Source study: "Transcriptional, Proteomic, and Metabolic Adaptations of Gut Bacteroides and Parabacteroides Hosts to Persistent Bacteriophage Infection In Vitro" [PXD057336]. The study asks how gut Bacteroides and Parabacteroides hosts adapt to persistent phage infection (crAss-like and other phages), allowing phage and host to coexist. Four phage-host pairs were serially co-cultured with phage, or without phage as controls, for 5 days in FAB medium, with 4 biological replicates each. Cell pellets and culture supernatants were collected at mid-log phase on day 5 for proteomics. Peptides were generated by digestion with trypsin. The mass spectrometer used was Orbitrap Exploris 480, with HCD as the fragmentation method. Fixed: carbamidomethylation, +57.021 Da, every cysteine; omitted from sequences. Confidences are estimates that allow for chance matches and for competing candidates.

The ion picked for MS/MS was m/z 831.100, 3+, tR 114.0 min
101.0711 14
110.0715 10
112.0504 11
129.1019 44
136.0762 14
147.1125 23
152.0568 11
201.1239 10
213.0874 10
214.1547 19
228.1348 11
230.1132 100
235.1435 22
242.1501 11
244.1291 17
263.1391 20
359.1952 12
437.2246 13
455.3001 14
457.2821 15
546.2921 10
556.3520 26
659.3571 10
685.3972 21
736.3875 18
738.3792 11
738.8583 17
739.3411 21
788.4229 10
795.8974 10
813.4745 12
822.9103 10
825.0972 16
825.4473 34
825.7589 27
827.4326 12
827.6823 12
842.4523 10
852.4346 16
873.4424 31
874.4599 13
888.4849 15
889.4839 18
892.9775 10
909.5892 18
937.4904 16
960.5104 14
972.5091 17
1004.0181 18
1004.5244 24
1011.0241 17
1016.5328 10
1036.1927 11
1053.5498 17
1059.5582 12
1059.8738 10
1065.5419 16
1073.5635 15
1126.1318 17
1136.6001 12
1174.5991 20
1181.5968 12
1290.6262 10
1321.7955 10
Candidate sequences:
  LNDKFGILDGLMTTVHSTTATQK (99%)
Modifications: none
Elemental formula: C108H179N29O36S
Theoretical neutral mass: 2490.2788 Da
Explained intensity: 32%
Bonds covered: 12 of 22
Neutral mass: 2490.278 Da
Order not fixed by the main ion series: L1-N2, D3-K4, G6-I7, L11-M12, S17-Q22
Peak labels: 101.0711: imm. Q, 110.0715: imm. H, 129.1019: y1-H2O, 147.1125: y1, 228.1348: b2, 359.1952: y3-NH3, 437.2246: y8++, 659.3571: b12++, 736.3875: y7, 738.3792: y14++, 788.4229: b7, 795.8974: y15++, 825.0972: parent-H2O+++, 852.4346: y16++, 873.4424: y8, 937.4904: y18++, 972.5091: y9, 1011.0241: y19++, 1016.5328: b9, 1073.5635: b10, 1174.5991: y11